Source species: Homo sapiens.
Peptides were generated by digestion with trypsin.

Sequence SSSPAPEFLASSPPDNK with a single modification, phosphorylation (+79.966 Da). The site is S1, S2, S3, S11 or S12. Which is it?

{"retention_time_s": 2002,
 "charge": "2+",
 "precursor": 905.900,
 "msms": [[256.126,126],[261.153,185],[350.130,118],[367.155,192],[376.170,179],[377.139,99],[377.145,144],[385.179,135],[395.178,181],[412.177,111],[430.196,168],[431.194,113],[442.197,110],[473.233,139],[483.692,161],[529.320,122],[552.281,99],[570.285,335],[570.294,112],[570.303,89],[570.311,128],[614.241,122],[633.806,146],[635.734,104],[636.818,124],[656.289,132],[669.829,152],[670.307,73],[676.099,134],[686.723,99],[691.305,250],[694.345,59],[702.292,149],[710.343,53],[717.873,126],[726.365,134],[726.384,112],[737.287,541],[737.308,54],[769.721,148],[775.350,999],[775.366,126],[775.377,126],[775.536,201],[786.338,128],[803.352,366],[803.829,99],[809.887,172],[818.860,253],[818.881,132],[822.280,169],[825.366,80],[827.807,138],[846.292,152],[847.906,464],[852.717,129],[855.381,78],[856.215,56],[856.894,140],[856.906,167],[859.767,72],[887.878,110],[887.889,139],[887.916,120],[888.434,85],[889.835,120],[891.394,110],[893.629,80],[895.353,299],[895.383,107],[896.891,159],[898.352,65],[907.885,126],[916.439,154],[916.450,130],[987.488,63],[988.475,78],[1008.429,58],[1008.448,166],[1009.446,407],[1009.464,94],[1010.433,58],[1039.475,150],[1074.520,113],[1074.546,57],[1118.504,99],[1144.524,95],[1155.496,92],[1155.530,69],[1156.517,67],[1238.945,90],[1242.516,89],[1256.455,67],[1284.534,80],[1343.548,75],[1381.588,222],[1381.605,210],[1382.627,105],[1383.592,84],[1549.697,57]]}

Ion evidence (y6 at 737.287 and b11 at 1074.520) fits S12, not S11. y6 at 737.287, y14²⁺ at 775.350 and b8 at 803.352 can be matched with the modification on S12, but not with it on S3. A modification at S12 accounts for y6 at 737.287, y14²⁺ at 775.350 and b8 at 803.352, whereas one at S2 does not. The site turns out to be S12: SSSPAPEFLASS[Phospho]PPDNK.

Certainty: good
Other possibilities: SSSPAPEFLAS[Phospho]SPPDNK (speculative)
Peak labels, taking the likeliest candidate: y2 = 261.15 | b5-H2O = 412.18 | b5 = 430.20 | y4 = 473.23 | y5-H2O = 552.28 | y5 = 570.29 | b7 = 656.29 | y12²⁺ = 691.31 | y14-H3PO4²⁺ = 726.37 | y6 = 737.29 | y14²⁺ = 775.35 | a8 = 775.37 | b8 = 803.35 | y15²⁺ = 818.86 | p-H3PO4²⁺ = 856.91 | y8 = 895.35 | p-H2O²⁺ = 896.89 | b9 = 916.44 | b10 = 987.49 | y9 = 1008.45 | b11 = 1074.52 | y10 = 1155.50 | y11 = 1284.53 | y12 = 1381.61 | y14 = 1549.70